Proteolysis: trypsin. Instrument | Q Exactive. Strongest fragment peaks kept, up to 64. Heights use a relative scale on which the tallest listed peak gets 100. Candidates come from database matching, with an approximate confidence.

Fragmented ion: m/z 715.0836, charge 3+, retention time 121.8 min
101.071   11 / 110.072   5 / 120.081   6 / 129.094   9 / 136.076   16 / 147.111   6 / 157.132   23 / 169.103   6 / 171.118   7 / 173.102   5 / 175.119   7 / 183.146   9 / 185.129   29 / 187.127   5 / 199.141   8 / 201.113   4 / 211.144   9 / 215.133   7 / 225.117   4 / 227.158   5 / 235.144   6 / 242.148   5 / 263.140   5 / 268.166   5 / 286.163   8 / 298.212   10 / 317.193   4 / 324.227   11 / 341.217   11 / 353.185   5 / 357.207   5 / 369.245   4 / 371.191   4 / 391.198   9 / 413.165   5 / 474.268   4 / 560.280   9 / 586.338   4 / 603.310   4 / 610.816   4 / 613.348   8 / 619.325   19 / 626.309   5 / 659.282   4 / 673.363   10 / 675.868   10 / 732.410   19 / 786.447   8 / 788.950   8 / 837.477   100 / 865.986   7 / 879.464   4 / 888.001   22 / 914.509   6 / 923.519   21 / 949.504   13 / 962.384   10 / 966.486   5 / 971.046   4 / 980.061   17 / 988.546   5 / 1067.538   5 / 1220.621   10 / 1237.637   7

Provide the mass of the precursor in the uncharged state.
The neutral mass is 2142.229 Da, from (m/z − 1.00728) × 3.

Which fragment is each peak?
y1 +R at 175.119 | y5 at 613.348 | y10 at 1237.637 | y10^2 at 619.325 | y11^2 +I at 675.868 | y12^2 +L at 732.410 | y13^2 +I at 788.950 | y14^2 +P at 837.477 | y15^2 +T at 888.001 | y16^2 +A at 923.519 | y17^2 +L at 980.061 | b2 +AI at 185.129 | b3 +L at 298.212 | y10-NH3 at 1220.621 | y10-NH3^2 at 610.816 | y16-H2O^2 at 914.509 | a2 at 157.132 | PI internal at 211.144 | PIL internal at 324.227 | imm(Q) at 101.071 | imm(F) at 120.081

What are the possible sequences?
AILATPILIPENQRPPFPR, firm

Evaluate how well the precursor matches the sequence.
Theoretical m/z = 715.0844, thus error = -1.1 ppm.

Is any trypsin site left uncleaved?
No site was missed.

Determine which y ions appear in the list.
y1, y5, y10, y11, y12, y13, y14, y15, y16 and y17.